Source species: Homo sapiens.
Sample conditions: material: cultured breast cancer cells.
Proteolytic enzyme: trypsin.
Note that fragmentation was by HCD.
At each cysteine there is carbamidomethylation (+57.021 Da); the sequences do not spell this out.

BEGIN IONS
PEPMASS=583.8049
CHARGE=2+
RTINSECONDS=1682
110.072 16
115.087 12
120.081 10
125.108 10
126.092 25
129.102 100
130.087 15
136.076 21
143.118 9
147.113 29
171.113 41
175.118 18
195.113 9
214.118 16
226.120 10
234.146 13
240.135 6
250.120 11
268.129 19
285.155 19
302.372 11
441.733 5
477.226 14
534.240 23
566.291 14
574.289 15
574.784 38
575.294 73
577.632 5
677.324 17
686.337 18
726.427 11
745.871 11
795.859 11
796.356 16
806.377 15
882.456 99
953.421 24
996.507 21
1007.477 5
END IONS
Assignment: [Acetyl]-KNPVTSTYSK
Estimated confidence: firm
Elemental formula: C51H83N13O18
Precursor mass error: -2.3 ppm
Explained intensity: 56%
Cleavages seen: 5 of 9
From protein: 5'-AMP-activated protein kinase catalytic subunit alpha-1 (PRKAA1, Q13131)
Residues: 448-457
Order not fixed by the main ion series: P3-V4, T5-Y8
Ions assigned: 147.113 y1 | 234.146 y2 | 686.337 y6 | 882.456 y8 | 441.733 y8^2 | 996.507 y9 | 171.113 b1 | 285.155 b2 | 129.102 y1-18 | 130.087 y1-17 | 268.129 b2-17 | 143.118 a1 | 575.294 precursor-17^2 | 136.076 Y immonium